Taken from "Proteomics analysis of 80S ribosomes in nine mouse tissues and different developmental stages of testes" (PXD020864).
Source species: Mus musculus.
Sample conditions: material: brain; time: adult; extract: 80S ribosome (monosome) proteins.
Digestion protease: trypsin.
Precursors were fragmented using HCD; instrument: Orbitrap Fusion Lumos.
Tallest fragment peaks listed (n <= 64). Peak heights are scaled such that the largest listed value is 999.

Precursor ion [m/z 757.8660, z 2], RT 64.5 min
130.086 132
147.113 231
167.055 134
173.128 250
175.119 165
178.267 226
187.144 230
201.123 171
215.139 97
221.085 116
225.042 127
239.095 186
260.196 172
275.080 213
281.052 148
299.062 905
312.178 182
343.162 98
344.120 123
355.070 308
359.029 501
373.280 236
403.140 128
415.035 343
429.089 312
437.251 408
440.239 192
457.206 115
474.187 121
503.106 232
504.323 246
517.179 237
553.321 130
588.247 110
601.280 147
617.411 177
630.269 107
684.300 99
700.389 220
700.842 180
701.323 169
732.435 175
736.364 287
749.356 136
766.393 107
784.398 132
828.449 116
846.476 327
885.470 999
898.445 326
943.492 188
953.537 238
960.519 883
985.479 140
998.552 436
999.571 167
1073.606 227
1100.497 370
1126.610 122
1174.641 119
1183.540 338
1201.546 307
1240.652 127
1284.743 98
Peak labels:
175.119  y1
275.080  b2
312.178  y2
403.140  internal-C(+57.02)NQ
440.239  y3
517.179  b4
553.321  y4
630.269  b5
700.389  y5
700.842  y11(2+)
749.356  p-17(2+)
828.449  y6
885.470  y7
998.552  y8
1126.610  y9
1240.652  y10
Candidate: (+43.01)-AC(+57.02)NQLGQFLQHR - 85%; or none of these - 15%
Mods: carbamylation on the N-terminus and carbamidomethylation on C2; Formula: C63H99N23O19S; Calculated monoisotopic mass: 1513.7208 Da; Error: -2.2 ppm; Bonds covered: 11 of 11; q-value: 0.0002; Order taken from the database: none